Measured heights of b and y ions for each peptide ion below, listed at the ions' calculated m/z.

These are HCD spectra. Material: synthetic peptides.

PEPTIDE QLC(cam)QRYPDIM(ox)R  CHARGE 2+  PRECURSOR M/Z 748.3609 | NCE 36
[175.119, 50] [y1]|[242.150, 7] [b2]|[435.238, 16] [y3]|[647.318, 4] [y5]|[686.340, 20] [b5]|[849.404, 5] [b6]|[1061.483, 100] [b8]|[1174.567, 14] [b9]

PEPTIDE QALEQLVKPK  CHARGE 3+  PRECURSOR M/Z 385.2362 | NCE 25
[147.113, 9] [y1]|[186.634, 1] [y3++]|[200.103, 6] [b2]|[236.168, 11] [y4++]|[244.166, 92] [y2]|[292.710, 13] [y5++]|[313.187, 4] [b3]|[356.739, 19] [y6++]|[372.261, 68] [y3]|[421.261, 52] [y7++]
[442.230, 7] [b4]|[471.329, 100] [y4]|[477.803, 65] [y8++]|[504.298, 6] [b9++]|[513.321, 16] [y9++]|[570.288, 6] [b5]|[584.413, 62] [y5]|[683.372, 2] [b6]|[712.472, 25] [y6]|[841.514, 9] [y7]

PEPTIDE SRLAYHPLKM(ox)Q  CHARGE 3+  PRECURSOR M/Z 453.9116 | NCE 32
[147.076, 18] [y1]|[214.634, 1] [b4++]|[244.140, 4] [b2]|[294.112, 13] [y2]|[296.166, 1] [b5++]|[316.675, 39] [y5++]|[357.224, 2] [b3]|[364.696, 40] [b6++]|[385.205, 2] [y6++]|[413.222, 8] [b7++]
[422.207, 15] [y3]|[428.262, 20] [b4]|[469.764, 19] [b8++]|[502.255, 1] [y8++]|[533.811, 10] [b9++]|[535.291, 9] [y4]|[558.797, 1] [y9++]|[591.325, 100] [b5]|[607.329, 2] [b10++]|[632.344, 27] [y5]
[728.384, 39] [b6]|[769.403, 1] [y6]|[825.437, 1] [b7]|[938.521, 2] [b8]|[1066.616, 1] [b9]

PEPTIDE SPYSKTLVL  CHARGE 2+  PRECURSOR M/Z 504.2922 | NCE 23
[132.102, 67] [y1]|[185.092, 43] [b2]|[231.170, 33] [y2]|[348.155, 18] [b3]|[389.211, 9] [b7++]|[412.250, 22] [y7++]|[435.187, 5] [b4]|[438.745, 87] [b8++]|[460.776, 88] [y8++]|[563.282, 7] [b5]
[573.397, 11] [y5]|[660.429, 37] [y6]|[664.330, 5] [b6]|[777.414, 63] [b7]|[823.492, 74] [y7]|[876.483, 100] [b8]|[920.545, 3] [y8]

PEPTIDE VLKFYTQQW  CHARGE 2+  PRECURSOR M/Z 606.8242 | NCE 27
[205.097, 100] [y1]|[213.160, 38] [b2]|[333.156, 48] [y2]|[341.255, 10] [b3]|[440.750, 15] [b7++]|[461.214, 7] [y3]|[488.323, 27] [b4]|[504.779, 7] [b8++]|[562.262, 17] [y4]|[651.386, 27] [b5]
[725.325, 4] [y5]|[752.434, 17] [b6]|[872.394, 7] [y6]|[880.493, 43] [b7]|[1000.489, 75] [y7]|[1008.551, 51] [b8]|[1113.573, 18] [y8]

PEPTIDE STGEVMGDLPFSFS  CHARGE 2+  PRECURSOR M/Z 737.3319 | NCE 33
[106.050, 33] [y1]|[189.087, 19] [b2]|[253.118, 100] [y2]|[340.150, 26] [y3]|[375.151, 50] [b4]|[474.219, 26] [b5]|[584.271, 91] [y5]|[605.260, 33] [b6]|[697.356, 30] [y6]|[777.308, 30] [b8]
[890.392, 55] [b9]

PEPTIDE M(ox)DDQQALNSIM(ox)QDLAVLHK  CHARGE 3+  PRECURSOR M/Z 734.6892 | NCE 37
[147.113, 71] [y1]|[263.070, 59] [b2]|[284.172, 100] [y2]|[378.097, 32] [b3]|[397.256, 76] [y3]|[496.324, 38] [y4]|[506.155, 34] [b4]|[567.361, 28] [y5]|[634.214, 49] [b5]|[680.445, 40] [y6]
[705.251, 53] [b6]|[795.472, 52] [y7]|[923.531, 32] [y8]|[1070.566, 52] [y9]|[1270.682, 23] [y11]